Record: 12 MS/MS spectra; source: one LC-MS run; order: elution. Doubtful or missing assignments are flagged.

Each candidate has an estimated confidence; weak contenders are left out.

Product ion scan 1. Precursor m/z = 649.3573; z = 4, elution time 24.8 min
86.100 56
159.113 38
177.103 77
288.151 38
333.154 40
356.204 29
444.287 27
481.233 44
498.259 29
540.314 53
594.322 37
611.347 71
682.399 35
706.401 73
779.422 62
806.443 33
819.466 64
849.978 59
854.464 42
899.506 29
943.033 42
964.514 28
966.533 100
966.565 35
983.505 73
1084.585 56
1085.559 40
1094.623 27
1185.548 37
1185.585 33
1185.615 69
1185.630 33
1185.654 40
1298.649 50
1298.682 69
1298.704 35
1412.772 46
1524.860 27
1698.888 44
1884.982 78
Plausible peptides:
- IALQNAVSVSSLLLTTEATVH(+57.02)EIK (50%)
- IALQNAVSVSSLLLTTEATVHE(+57.02)IK (10%)
- IALQNAVSVSSLLLTTEATVHEIK(+57.02) (5%)
- another sequence or form (35%)
The site of the modification is ambiguous.
Fragment ions (first sequence):
540.314  b5
594.322  b6-NH3
611.347  b6
682.399  y5
706.401  y12++
806.443  y14++
849.978  y15++
854.464  y7
899.506  y16++
943.033  y17++
966.533  b10-NH3
983.505  y8
1094.623  b21-H2O++
1185.615  y10
1298.704  y11
1524.860  y13

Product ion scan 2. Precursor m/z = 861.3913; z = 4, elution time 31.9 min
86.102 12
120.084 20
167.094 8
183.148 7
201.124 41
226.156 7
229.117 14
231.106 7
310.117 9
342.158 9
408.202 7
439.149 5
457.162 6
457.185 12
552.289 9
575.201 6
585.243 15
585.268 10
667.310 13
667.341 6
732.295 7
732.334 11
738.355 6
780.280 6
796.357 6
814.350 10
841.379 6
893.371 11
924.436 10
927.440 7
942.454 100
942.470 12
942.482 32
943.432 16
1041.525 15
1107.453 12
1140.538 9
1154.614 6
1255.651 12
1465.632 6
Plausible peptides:
- DIFTNNDC(+57.02)AIGNVHPC(+57.02)DIMTLVPIFH(+57.02)DEK (25%)
- DIFTNNDC(+57.02)AIGNVHPC(+57.02)DIMTLVPIFHDE(+57.02)K (5%)
- another sequence or form (70%)
The site of the modification is ambiguous.
Fragment ions (first sequence):
201.124  a2
229.117  b2
552.289  internal PIFH(+57.02)
585.268  y4
732.334  y5
796.357  internal PIFH(+57.02)DE
927.440  y15-H2O++
942.470  y7
1041.525  y8
1154.614  y9
1255.651  y10

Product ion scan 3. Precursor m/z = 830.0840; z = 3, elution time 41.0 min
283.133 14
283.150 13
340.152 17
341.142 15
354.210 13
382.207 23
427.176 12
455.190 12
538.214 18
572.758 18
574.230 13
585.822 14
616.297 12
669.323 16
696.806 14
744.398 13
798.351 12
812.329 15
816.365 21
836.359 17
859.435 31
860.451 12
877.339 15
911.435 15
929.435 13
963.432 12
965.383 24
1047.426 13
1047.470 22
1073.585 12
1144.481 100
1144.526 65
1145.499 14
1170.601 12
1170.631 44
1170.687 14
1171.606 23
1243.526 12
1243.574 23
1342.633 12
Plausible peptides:
- EIDSEIELFEIPTIN(+0.98)ENQIIK (45%)
- EIDSEIELFEIPTINEN(+0.98)QIIK (35%)
- EIDSEIELFEIPTINENQ(+0.98)IIK (10%)
- another sequence or form (10%)
The site of the modification is ambiguous.
Fragment ions (first sequence):
340.152  b3-H2O
427.176  b4-H2O
574.230  b5
585.822  y10++
798.351  b7-H2O
816.365  b7
911.435  b8-H2O
929.435  b8
1073.585  y9
1170.631  y10
1171.606  y20-NH3++

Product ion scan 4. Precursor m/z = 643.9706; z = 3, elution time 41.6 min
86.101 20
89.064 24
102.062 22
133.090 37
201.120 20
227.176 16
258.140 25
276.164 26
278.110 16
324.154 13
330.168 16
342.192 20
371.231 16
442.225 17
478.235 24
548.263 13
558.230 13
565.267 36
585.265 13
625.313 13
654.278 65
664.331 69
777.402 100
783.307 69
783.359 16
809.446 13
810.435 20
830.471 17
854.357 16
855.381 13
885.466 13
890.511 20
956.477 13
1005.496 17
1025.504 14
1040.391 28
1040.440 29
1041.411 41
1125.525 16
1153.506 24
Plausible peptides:
- (+43.01)-HMGWVEAADLIVSAMEK (75%)
- another sequence or form (25%)
Fragment ions:
227.176  internal LI
258.140  y2-H2O
278.110  b4++
324.154  y6-NH3++
371.231  internal IVSA
478.235  y4
565.267  y5
654.278  b5
664.331  y6
777.402  y7
854.357  b7
890.511  y8
1040.440  b9
1153.506  b10

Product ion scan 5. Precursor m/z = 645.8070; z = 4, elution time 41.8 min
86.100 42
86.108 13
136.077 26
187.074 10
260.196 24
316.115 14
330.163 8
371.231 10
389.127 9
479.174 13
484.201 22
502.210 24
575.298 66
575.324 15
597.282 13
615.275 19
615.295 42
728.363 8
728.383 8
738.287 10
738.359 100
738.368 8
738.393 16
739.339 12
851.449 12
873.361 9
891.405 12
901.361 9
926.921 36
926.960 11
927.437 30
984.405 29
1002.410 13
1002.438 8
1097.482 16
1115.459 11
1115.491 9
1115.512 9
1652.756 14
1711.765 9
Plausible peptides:
- LGDTDLIAEVEH(+57.02)DYTIYGEELK (25%)
- LGDTDLIAEVE(+57.02)HDYTIYGEELK (5%)
- another sequence or form (70%)
The site of the modification is ambiguous.
Fragment ions (first sequence):
136.077  imm Y
260.196  y2
330.163  internal TDL
371.231  y3-H2O
389.127  internal GDTD
479.174  internal YGEE
484.201  b5-H2O
502.210  b5
575.298  y5
597.282  b6-H2O
615.295  b6
728.383  b7
738.368  y6
851.449  y7
891.405  y14++
926.921  y15++
1652.756  y13
1711.765  b15-H2O

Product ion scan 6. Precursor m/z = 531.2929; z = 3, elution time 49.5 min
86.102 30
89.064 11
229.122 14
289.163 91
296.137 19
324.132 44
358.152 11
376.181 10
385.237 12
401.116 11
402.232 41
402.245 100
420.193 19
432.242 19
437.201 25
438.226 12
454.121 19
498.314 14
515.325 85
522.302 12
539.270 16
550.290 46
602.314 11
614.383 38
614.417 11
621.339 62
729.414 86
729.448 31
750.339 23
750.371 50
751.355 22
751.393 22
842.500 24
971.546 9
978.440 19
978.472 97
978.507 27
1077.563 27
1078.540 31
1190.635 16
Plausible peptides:
- H(+57.02)ELIAEIDVLLGGR (50%)
- (+57.02)-HELIAEIDVLLGGR (15%)
- HE(+57.02)LIAEIDVLLGGR (10%)
- another sequence or form (25%)
The site of the modification is ambiguous.
Fragment ions (first sequence):
289.163  y3
296.137  a2
324.132  b2
402.245  y4
432.242  b7++
515.325  y5
522.302  a4
539.270  b9++
550.290  b4
614.383  y6
621.339  b5
729.414  y7
750.371  b6
842.500  y8
971.546  y9
978.472  b8
1077.563  b9
1190.635  b10

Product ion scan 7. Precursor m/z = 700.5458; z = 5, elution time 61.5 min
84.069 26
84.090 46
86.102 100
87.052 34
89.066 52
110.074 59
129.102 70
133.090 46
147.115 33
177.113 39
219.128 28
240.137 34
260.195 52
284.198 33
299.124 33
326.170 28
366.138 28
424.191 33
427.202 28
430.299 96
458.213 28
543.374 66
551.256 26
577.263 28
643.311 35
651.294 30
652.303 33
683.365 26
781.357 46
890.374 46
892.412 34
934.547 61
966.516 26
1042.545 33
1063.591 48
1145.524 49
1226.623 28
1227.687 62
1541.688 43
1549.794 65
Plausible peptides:
- N(+0.98)GTQDLQHSAQHVEDLGALEKYEDYLLGLLK (50%)
- another sequence or form (50%)
Fragment ions:
129.102  y1-H2O
147.115  y1
260.195  y2
424.191  internal QHSA
430.299  y4
543.374  y5
934.547  y8
1063.591  y9

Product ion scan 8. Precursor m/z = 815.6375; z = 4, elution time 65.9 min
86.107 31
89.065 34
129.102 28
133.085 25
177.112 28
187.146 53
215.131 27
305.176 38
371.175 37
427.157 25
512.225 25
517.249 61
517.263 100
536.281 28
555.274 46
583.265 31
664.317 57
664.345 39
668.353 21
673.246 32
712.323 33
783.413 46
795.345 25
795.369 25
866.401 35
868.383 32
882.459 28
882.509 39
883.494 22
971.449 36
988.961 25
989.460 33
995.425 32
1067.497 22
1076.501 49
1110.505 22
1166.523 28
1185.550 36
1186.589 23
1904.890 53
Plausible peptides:
- TLLK(+27.99)PNDVMDGVASM(+15.99)IHEVGIEAMFPDGTK (15%)
- TLLKPNDVMDGVAS(+27.99)M(+15.99)IHEVGIEAMFPDGTK (10%)
- (+27.99)-TLLKPNDVMDGVASM(+15.99)IHEVGIEAMFPDGTK (5%)
- another sequence or form (70%)
The site of the modification is ambiguous.
Fragment ions (first sequence):
129.102  y1-H2O
187.146  a2
305.176  y3
517.263  y5
583.265  y11++
664.317  y6
795.369  y7
866.401  y8
989.460  b18-H2O++
995.425  y9
1067.497  b20-H2O++
1076.501  b20++
1110.505  y21++

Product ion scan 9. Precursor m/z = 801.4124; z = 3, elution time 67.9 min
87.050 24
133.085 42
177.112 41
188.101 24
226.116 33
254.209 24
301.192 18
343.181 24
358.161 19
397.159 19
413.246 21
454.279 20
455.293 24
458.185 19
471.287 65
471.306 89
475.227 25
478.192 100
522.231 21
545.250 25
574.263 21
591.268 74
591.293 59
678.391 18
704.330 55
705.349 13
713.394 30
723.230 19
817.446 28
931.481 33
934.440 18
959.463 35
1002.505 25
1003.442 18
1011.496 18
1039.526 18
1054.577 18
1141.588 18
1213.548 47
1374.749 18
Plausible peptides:
- (+57.02)-SAFDLIINATSASLNNELPLNK (35%)
- another sequence or form (65%)
Fragment ions:
188.101  a2
471.287  y4
478.192  b4
591.268  b5
817.446  b7
931.481  b8
1002.505  b9
1054.577  y9
1141.588  y10

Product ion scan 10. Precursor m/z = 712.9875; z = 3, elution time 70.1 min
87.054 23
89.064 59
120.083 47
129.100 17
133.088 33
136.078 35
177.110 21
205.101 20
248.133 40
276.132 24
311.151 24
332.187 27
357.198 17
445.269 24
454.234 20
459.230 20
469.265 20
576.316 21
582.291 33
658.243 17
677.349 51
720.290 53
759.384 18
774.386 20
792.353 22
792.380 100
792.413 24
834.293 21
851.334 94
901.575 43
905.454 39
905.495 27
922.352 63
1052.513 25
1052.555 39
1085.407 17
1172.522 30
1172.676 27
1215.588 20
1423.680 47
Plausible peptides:
- (+57.02)-AFNSENMAYFIDTMLGQK (65%)
- another sequence or form (35%)
Fragment ions:
87.054  imm N
120.083  imm F
129.100  y1-H2O
136.078  imm Y
248.133  a2
276.132  b2
332.187  y3
445.269  y4
576.316  y5
677.349  y6
720.290  b6
774.386  y7-H2O
792.380  y7
834.293  b7-NH3
851.334  b7
905.454  y8
922.352  b8
1052.555  y9
1085.407  b9
1215.588  y10

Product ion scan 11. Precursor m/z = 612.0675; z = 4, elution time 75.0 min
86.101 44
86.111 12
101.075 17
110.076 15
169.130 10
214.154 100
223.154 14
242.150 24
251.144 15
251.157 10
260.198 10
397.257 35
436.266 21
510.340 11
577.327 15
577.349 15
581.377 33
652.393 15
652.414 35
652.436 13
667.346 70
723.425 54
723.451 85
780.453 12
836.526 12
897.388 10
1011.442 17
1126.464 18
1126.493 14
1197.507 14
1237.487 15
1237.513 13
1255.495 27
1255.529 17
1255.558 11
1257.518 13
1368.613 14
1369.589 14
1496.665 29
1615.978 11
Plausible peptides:
- (+57.02)-ALEDNDDPNRIADLIAAALHLK (75%)
- another sequence or form (25%)
Fragment ions:
214.154  a2
242.150  b2
260.198  y2
397.257  y3
510.340  y4
581.377  y5
652.414  y6
723.451  y7
836.526  y8
1197.507  b10
1496.665  b13
1615.978  y15

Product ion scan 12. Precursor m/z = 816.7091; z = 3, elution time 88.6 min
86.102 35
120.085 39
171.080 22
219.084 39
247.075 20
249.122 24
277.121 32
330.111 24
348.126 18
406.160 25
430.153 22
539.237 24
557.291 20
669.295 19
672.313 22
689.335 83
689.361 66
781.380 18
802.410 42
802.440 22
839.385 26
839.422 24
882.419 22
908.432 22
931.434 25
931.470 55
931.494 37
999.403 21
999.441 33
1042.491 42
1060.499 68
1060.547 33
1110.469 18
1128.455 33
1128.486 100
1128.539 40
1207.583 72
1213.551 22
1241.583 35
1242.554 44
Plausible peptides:
- DMTIAH(+57.02)LC(+57.02)EIFEEINEDALK (60%)
- another sequence or form (40%)
Fragment ions:
219.084  a2
247.075  b2
249.122  internal FE-CO
277.121  internal FE
330.111  b3-H2O
348.126  b3
406.160  internal FEE
539.237  internal AH(+57.02)LC(+57.02)
557.291  y5-H2O
672.313  y6-NH3
689.335  y6
802.440  y7
839.422  b7
931.470  y8
999.441  b8
1042.491  y9-H2O
1060.499  y9
1110.469  b9-H2O
1128.486  b9
1207.583  y10
1241.583  b10

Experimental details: Sample details: organism: Helicobacter pylori. Digested with trypsin.